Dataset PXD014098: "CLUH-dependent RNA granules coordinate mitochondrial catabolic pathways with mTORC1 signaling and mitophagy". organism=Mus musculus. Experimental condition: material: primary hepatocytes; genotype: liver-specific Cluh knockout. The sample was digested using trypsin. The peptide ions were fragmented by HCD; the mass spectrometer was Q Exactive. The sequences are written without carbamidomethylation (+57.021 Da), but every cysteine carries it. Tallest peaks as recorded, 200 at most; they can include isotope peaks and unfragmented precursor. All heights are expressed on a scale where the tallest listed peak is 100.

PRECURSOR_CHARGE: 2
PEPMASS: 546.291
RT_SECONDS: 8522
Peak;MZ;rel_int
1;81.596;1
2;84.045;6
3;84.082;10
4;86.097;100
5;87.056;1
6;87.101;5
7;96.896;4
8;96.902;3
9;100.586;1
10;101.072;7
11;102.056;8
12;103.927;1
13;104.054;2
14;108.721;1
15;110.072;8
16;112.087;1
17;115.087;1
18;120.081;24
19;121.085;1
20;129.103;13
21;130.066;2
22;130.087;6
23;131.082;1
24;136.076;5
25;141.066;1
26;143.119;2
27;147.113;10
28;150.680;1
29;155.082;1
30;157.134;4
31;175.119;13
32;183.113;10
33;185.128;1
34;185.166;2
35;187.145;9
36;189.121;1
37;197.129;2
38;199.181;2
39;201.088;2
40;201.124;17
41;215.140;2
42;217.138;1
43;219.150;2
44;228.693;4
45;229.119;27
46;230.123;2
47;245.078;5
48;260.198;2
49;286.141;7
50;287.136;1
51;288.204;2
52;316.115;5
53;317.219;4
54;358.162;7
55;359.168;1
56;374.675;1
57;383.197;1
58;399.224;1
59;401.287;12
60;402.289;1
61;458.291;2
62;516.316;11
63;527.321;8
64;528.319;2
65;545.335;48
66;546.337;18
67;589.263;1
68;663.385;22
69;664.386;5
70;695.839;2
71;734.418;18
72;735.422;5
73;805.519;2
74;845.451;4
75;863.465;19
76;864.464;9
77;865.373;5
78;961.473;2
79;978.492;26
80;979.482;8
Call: IN(deam)EAFDLLR [99%]
Matched intensity: 60%
Cleavages seen: 8 of 8
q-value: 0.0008
Species: Mus musculus
Precursor neutral mass: 1090.567 Da
Order taken from the database: none
Fragment ions:
175.12: y1
288.20: y2
401.29: y3
516.32: y4
663.39: y5
734.42: y6
863.47: y7
978.49: y8
229.12: b2
358.16: b3
845.45: y7-H2O
961.47: y8-NH3
201.12: a2
201.09: internal EA
245.08: internal N(deam)E
316.12: internal N(deam)EA
84.05: immonium E-H2O
86.10: immonium L/I
102.06: immonium E
112.09: immonium R-NH3
120.08: immonium F
87.10: immonium L/I iso1
121.09: immonium F iso1
230.12: b2 iso1
359.17: b3 iso1
402.29: y3 iso1
664.39: y5 iso1
735.42: y6 iso1
864.46: y7 iso1